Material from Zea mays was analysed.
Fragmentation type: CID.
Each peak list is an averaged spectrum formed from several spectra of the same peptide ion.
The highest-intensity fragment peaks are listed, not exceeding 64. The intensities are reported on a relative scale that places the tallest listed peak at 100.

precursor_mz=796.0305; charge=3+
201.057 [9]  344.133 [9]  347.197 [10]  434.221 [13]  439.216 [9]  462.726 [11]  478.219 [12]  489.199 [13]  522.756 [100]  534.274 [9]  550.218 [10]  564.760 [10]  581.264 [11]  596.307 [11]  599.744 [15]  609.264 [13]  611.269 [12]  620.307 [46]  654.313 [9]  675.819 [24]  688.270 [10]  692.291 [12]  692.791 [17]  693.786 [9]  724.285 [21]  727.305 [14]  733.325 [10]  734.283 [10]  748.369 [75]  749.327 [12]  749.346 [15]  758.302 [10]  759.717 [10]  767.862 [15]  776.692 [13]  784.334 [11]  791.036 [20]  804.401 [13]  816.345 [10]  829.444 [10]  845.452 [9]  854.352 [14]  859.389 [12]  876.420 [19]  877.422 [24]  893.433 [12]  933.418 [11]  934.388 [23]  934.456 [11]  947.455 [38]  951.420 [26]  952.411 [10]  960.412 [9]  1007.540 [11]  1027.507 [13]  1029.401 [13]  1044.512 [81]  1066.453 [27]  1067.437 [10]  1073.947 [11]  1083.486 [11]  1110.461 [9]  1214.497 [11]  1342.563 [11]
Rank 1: SNLYMDQVDFEPAQQWSATR (confidence 99%)
Modified residues: none
Ion assignments: [(347.197, "y3"), (434.221, "y4"), (478.219, "b4"), (489.199, "int. DFEP"), (522.756, "y9++"), (581.264, "a5"), (609.264, "b5"), (620.307, "y5"), (724.285, "b6"), (748.369, "y6"), (767.862, "y13++"), (859.389, "y7-NH3"), (876.420, "y7"), (933.418, "b8-H2O"), (934.388, "b8-NH3"), (947.455, "y8"), (951.420, "b8"), (952.411, "b8 13C"), (1027.507, "y9-NH3"), (1044.512, "y9"), (1066.453, "b9"), (1342.563, "b11")]